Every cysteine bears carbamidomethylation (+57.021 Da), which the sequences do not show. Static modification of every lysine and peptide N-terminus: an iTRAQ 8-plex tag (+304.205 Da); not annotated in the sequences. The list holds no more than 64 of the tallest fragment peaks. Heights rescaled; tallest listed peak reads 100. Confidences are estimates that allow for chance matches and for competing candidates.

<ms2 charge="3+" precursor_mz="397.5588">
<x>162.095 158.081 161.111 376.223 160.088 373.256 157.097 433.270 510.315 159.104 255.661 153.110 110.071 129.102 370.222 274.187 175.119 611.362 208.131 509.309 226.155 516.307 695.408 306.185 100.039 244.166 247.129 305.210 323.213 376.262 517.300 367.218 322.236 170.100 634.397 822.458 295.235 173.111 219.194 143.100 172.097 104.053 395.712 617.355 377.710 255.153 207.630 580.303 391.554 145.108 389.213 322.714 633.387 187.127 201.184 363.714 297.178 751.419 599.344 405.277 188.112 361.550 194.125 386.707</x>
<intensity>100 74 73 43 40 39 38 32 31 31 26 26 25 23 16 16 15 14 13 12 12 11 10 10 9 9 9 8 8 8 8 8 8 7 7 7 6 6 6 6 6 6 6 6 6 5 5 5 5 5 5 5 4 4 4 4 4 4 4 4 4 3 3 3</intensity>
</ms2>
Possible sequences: {"AGM[Oxidation]THVVR": "99%"}
Theoretical neutral mass: 1189.6544 Da | Mass error: +0.1 ppm | Intensity explained: 32% | Backbone bonds with an ion: 6 of 7 | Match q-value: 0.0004 | Stretches of unproven order: A1-G2
Interpreted peaks:
imm. M: 104.053
imm. H: 110.071
y1: 175.119
y4++: 255.661
y2: 274.187
y5-H2O++: 297.178
intact tag: 305.210
y5++: 306.185
y3: 373.256
p-CH4SO+++: 376.223
p-H2O+++: 391.554
a2: 405.277
b2: 433.270
y4: 510.315
b3-CH4SO: 516.307
b3: 580.303
y5: 611.362
b4-CH4SO: 617.355
y7-CH4SO: 751.419

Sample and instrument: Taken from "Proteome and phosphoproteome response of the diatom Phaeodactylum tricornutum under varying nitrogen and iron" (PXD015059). Organism: Phaeodactylum tricornutum. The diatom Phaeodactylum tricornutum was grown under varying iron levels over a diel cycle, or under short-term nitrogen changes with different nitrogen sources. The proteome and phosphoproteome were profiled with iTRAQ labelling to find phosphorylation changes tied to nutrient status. Conditions of this sample: material: cells. Digestion of the proteins employed trypsin. What were the spectra measured on? LTQ Orbitrap Velos.